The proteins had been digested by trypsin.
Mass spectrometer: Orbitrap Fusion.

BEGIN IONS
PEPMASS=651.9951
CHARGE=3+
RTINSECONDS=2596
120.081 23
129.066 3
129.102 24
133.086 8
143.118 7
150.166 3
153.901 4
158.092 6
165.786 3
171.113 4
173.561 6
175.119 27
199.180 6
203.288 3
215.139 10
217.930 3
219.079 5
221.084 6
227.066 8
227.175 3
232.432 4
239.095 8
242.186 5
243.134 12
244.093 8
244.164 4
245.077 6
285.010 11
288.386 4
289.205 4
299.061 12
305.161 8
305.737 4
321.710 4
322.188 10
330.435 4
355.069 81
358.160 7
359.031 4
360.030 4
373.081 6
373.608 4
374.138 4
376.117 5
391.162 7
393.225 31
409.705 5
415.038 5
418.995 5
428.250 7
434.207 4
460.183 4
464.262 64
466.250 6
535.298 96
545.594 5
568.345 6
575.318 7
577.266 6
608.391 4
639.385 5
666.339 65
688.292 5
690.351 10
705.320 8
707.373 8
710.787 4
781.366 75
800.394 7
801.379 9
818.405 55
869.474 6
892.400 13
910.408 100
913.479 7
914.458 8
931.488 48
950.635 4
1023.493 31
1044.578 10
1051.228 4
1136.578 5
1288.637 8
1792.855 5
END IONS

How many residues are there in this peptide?
The peptide is 17 residues long.

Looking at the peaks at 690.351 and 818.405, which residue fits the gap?
The difference is 128.054, which corresponds to glutamine (Q), residue mass 128.059.

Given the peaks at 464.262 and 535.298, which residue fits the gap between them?
The gap amounts to 71.036; the matching residue is alanine (A) at residue mass 71.037.

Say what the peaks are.
175.12 (y1 +R) | 322.19 (y2 +F) | 393.23 (y3 +A) | 464.26 (y4 +A) | 535.30 (y5 +A) | 666.34 (y6 +M) | 781.37 (y7 +D) | 910.41 (y8 +E) | 1023.49 (y9 +L) | 1136.58 (y10 +L) | 242.19 (b2 +IK) | 428.25 (b4 +AD) | 575.32 (b5 +F) | 690.35 (b6 +D) | 818.41 (b7 +Q) | 409.71 (b7(2+)) | 931.49 (b8 +L) | 466.25 (b8(2+)) | 1044.58 (b9 +L) | 1288.64 (b11 +ED) | 158.09 (y1-NH3) | 305.16 (y2-NH3) | 892.40 (y8-H2O) | 800.39 (b7-H2O) | 801.38 (b7-NH3) | 913.48 (b8-H2O) | 914.46 (b8-NH3) | 199.18 (LL-CO internal) | 215.14 (LE-CO internal) | 227.07 (ED-H2O internal) | 227.18 (LL internal) | 243.13 (LE internal) | 244.09 (DQ internal) | 245.08 (ED internal) | 358.16 (LED internal) | 376.12 (EDM internal) | 391.16 (FDQ internal) | 120.08 (immonium F)

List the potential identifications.
IKADFDQLLEDMAAAFR, very strong, 98%

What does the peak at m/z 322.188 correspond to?
What appears at m/z 322.188 is y2, namely the last 2 residues (FR), charge 1+.